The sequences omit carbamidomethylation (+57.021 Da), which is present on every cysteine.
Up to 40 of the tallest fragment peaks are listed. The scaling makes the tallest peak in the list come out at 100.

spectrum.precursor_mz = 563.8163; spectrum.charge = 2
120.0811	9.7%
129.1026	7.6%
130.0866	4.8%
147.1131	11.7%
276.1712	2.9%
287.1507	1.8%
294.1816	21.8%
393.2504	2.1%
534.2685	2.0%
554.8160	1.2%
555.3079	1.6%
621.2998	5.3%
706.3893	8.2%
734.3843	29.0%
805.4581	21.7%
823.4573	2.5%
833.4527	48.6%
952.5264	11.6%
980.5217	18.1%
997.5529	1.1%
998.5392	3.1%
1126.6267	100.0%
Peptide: FRTESLVFK
Reliability: 0.99
Monoisotopic mass: 1125.6182 Da | Error: -0.2 ppm | Explained intensity: 99% | Cleavages seen: 6 of 8 | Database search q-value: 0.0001 | Residues whose order the peaks leave open: F1-R2, T3-E4
Explained peaks: y1 (147.1131); y2 (294.1816); y3 (393.2504); y7 (823.4573); b4 (534.2685); b5 (621.2998); b6 (734.3843); b7 (833.4527); b8 (980.5217); y1-H2O (129.1026); y1-NH3 (130.0866); y2-H2O (276.1712); b2-NH3 (287.1507); a6 (706.3893); a7 (805.4581); a8 (952.5264); precursor-H2O^2+ (554.8160); precursor-NH3^2+ (555.3079); precursor (1126.6267); immonium F (120.0811)

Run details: Species in the dataset: Spodoptera frugiperda and Trichoplusia ni. Sample conditions: strain: High Five; material: cells; extract: tryptic peptides, high pH reversed-phase prefractionated; method: MaxQuant Andromeda peak list, HCD FTMS. Proteins were subjected to digestion with trypsin. The software merged each recognised isotope cluster into one peak at charge 1.